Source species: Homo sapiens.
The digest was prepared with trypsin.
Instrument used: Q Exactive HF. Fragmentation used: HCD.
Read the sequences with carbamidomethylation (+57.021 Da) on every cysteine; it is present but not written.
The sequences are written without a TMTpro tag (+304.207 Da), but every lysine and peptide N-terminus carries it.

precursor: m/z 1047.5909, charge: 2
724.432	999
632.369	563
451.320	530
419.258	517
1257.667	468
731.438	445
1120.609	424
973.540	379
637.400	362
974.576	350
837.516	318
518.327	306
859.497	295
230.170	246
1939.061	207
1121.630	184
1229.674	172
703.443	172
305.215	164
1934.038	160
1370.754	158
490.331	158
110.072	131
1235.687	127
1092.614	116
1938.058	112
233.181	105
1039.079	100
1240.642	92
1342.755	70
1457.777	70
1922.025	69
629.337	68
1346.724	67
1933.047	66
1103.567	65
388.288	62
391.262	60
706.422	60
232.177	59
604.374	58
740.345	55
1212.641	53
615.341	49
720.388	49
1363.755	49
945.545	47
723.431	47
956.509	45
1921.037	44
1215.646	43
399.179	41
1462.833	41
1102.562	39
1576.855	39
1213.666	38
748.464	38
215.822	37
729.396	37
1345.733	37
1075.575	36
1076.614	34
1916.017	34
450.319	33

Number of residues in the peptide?
12 amino acid residues.

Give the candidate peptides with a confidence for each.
{"NVNVQNFHISWK": "very high"}

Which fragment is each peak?
y3: 724.432
b3: 632.369
y1: 451.320
b1: 419.258
b8: 1257.667
b4: 731.438
b7: 1120.609
b6: 973.540
y2: 637.400
y5: 974.576
y4: 837.516
b2: 518.327
b5: 859.497
a8: 1229.674
a4: 703.443
tag ion: 305.215
b9: 1370.754
a2: 490.331
immonium H: 110.072
y7: 1235.687
a7: 1092.614
p-NH3²⁺: 1039.079
b8-NH3: 1240.642
a9: 1342.755
b10: 1457.777
b8²⁺: 629.337
y8-NH3: 1346.724
a1: 391.262
y3-H2O: 706.422
a3: 604.374
b3-NH3: 615.341
b10-H2O²⁺: 720.388
y8: 1363.755
a6: 945.545
b6-NH3: 956.509
int(NFH): 399.179
y10: 1576.855
b10²⁺: 729.396
y8-H2O: 1345.733

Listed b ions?
b1, b2, b3, b4, b5, b6, b7, b8, b9 and b10.